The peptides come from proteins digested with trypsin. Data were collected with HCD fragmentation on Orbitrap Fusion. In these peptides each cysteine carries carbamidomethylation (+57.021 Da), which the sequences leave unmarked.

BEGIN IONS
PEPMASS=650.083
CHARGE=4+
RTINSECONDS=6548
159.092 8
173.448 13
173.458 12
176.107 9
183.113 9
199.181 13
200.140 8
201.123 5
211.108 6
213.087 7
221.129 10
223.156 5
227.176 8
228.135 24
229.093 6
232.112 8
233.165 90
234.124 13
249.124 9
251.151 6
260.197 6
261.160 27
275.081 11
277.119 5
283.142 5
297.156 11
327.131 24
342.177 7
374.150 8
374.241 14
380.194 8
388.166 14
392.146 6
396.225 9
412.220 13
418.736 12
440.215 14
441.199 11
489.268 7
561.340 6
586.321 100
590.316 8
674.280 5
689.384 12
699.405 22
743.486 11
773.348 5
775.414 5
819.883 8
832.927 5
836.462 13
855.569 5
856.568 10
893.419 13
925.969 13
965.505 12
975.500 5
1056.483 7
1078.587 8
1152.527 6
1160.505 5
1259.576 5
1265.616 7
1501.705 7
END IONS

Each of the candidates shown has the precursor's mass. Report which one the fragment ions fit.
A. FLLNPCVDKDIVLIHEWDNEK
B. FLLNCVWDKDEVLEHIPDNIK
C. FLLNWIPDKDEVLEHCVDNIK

FLLNCVWDKDEVLEHIPDNIK, candidate B.

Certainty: 0.99
Marked peaks:
| m/z | ion |
|---|---|
| 586.321 | y5 |
| 233.165 | a2 |
| 261.160 | b2 |
| 228.135 | int(LN) |
| 327.131 | int(PDN) |
| 699.405 | y6 |
| 374.241 | b3 |
| 388.166 | int(LNC) |
| 440.215 | int(IPDN) |
| 199.181 | int(LL-CO) |
| 925.969 | y15++ |
| 836.462 | y7 |
| 965.505 | y8 |
| 418.736 | y7++ |
| 275.081 | int(NC) |
| 159.092 | imm(W) |
| 374.150 | int(NCV) |
| 380.194 | int(LEH) |
| 1078.587 | y9 |
| 200.140 | int(LN-CO) |
| 227.176 | int(LL) |
| 489.268 | y4 |
| 213.087 | int(PD) |
| 1501.705 | b12-H2O |
| 260.197 | y2 |
| 251.151 | int(HI) |
| 832.927 | y14++ |
| 223.156 | int(HI-CO) |
| 975.500 | y16++ |
| 775.414 | y13++ |